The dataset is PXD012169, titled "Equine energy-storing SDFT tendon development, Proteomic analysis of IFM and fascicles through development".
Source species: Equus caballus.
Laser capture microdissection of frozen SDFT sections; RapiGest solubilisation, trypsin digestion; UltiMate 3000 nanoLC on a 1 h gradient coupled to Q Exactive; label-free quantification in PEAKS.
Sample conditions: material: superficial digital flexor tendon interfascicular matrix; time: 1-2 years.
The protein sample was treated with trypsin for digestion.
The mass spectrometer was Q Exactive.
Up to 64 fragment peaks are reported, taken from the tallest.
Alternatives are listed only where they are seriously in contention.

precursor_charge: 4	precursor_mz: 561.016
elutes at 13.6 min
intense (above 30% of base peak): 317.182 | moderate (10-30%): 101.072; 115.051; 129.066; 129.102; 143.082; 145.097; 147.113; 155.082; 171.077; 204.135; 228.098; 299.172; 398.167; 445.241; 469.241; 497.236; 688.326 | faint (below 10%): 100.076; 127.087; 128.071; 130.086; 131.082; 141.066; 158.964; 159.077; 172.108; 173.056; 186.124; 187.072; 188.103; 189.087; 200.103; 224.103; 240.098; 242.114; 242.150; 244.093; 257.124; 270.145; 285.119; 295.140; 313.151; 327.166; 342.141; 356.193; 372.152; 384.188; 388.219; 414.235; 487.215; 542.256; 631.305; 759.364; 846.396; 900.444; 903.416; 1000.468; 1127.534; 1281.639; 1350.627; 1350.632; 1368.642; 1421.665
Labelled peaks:
147.113 y1 +K
204.135 y2 +G
317.182 y3 +P(ox)
388.219 y4 +A
445.241 y5 +G
631.305 y7 +AD
688.326 y8 +G
759.364 y9 +A
846.396 y10 +S
903.416 y11 +G
115.051 b2 +GG
228.098 b3 +P(ox)
285.119 b4 +G
342.141 b5 +G
129.102 y1-18
130.086 y1-17
186.124 y2-18
299.172 y3-18
542.256 y6-18
200.103 a3
257.124 a4
101.072 AG-28 internal
129.066 AG internal
131.082 SA-28 internal
141.066 SA-18 internal
143.082 GP(ox)-28 internal
159.077 SA internal
171.077 GP(ox) internal
173.056 GD internal
187.072 GE internal
242.114 GAP(ox) internal
244.093 GAD internal
270.145 P(ox)GV internal
327.166 GP(ox)GV internal
398.167 P(ox)GGP(ox)G internal
497.236 P(ox)GGP(ox)GV internal
Possible identities:
#1 GGP(ox)GGP(ox)GVKGDKGEP(ox)GSAGADGAP(ox)GK | moderate
Measured neutral mass: 2240.035 Da